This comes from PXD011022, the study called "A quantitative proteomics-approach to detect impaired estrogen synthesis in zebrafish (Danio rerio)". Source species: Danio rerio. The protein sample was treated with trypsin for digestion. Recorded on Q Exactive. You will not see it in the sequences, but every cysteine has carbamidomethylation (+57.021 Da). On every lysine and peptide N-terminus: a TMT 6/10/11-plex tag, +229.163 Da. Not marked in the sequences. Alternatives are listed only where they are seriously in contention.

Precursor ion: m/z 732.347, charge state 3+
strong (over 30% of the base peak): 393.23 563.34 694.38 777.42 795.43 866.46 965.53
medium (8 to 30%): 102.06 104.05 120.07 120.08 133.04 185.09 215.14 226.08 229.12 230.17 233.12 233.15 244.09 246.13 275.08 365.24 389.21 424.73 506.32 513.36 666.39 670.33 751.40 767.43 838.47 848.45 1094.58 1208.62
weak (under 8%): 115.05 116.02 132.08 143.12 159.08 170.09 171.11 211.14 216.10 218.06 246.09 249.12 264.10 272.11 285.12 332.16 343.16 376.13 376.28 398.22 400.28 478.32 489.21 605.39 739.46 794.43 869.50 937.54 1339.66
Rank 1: YIGMTAVENMFTTGGCLT - high, 99%
Modified residues: only the fixed ones
Molecular formula: C92[13C]4H152N21[15N]O30S3
Calculated mass: 2194.0311 Da
Matched intensity: 81%
Backbone bonds with an ion: 12 of 17
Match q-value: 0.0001
Measured neutral mass: 2194.019 Da
Stretches of unproven order: F11-C16
Ions assigned: y1-H2O 102.06 | imm. M 104.05 | internal-GG 115.05 | y1 120.07 | imm. F 120.08 | imm. C(cam) 133.04 | internal-IG-CO 143.12 | internal-TG 159.08 | internal-IG 171.11 | y2-H2O 215.14 | internal-TGG 216.10 | internal-GC 218.06 | internal-EN-H2O 226.08 | internal-VE 229.12 | intact tag 230.17 | y2 233.15 | internal-EN 244.09 | internal-NM 246.09 | internal-FT 249.12 | internal-GGC 275.08 | internal-VEN 343.16 | a1 365.24 | internal-TGGC 376.13 | b1 393.23 | a2 478.32 | y5-H2O 489.21 | b2 506.32 | b3 563.34 | a4 666.39 | b4 694.38 | a5 767.43 | b5-H2O 777.42 | b5 795.43 | a6 838.47 | b6-H2O 848.45 | b6 866.46 | a7 937.54 | b7 965.53 | b8 1094.58 | b9 1208.62 | b10 1339.66